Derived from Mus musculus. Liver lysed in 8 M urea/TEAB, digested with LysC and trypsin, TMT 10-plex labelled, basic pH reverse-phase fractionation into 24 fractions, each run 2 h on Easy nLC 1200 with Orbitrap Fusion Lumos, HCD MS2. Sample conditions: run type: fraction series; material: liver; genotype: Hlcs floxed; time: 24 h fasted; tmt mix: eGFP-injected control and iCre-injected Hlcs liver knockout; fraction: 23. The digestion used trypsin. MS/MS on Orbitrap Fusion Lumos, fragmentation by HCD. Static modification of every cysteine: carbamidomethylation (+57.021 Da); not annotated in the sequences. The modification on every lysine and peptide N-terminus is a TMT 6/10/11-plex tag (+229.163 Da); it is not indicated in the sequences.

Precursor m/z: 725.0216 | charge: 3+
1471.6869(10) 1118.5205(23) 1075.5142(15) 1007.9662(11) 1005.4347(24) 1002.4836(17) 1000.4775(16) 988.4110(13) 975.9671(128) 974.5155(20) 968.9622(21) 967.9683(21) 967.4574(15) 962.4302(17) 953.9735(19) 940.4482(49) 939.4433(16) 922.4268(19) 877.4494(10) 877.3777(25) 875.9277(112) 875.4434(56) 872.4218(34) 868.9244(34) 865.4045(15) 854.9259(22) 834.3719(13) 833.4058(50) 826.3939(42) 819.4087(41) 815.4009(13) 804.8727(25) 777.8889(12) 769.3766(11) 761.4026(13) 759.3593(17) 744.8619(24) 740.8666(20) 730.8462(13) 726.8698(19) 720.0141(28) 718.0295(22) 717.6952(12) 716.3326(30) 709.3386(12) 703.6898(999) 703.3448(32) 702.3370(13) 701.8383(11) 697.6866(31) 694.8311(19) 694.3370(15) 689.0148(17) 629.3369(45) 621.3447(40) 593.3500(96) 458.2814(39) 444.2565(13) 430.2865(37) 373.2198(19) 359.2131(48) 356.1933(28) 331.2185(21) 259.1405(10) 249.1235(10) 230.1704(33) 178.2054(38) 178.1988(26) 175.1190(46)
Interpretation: none found
Neutral mass: 2172.043 Da